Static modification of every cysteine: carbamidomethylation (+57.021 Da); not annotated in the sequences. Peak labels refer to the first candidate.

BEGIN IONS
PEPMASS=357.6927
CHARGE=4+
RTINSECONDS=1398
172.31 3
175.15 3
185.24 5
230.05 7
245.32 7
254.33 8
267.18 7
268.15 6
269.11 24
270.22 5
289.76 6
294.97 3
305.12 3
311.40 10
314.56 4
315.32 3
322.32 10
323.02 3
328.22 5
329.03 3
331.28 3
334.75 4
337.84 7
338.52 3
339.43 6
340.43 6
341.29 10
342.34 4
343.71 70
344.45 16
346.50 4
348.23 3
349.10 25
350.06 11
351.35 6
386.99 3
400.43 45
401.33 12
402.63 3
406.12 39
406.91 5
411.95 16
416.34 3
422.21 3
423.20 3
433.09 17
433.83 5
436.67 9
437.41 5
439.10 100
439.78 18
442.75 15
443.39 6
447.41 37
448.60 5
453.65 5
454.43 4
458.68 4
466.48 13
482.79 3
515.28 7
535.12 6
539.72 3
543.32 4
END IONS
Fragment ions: 175.15 y1, 400.43 y4, 411.95 y8++, 447.41 y9++, 406.12 y12+++, 439.10 y13+++, 343.71 b10+++, 322.32 a3 or y10+++, 401.33 y4 isotope
Peptide: LVHNAAGHLN[+0.9840]GPAR
Probability: 0.90
Other candidates: none
Formula: C61H98N22O18
Share of listed intensity explained: 47%
Cleavages seen: 6 of 13
From protein: WD repeat and FYVE domain-containing protein 3 (Wdfy3, Q6VNB8)
Position in protein: 1368-1381
Observed mass: 1426.742 Da
Residues the ladder does not order: H3-A5, G7-N10, G11-A13

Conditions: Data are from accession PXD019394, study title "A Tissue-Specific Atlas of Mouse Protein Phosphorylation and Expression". Material from Mus musculus was analysed. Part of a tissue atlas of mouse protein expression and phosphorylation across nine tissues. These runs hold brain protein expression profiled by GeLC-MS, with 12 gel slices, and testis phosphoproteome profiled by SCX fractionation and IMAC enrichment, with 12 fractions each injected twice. Tissue protein extracts separated by SDS-PAGE (65 µg), gel slices digested in-gel with trypsin; phosphopeptides enriched by SCX fractionation and IMAC; LC-MS/MS on LTQ-Velos-Orbitrap. Experimental condition: run type: fraction series; material: brain; extract: whole proteome, in-gel tryptic digest; fraction: 1. Proteins were proteolysed with trypsin. The peptide ions were fragmented by CID. Fragment tolerance: 0.5 m/z.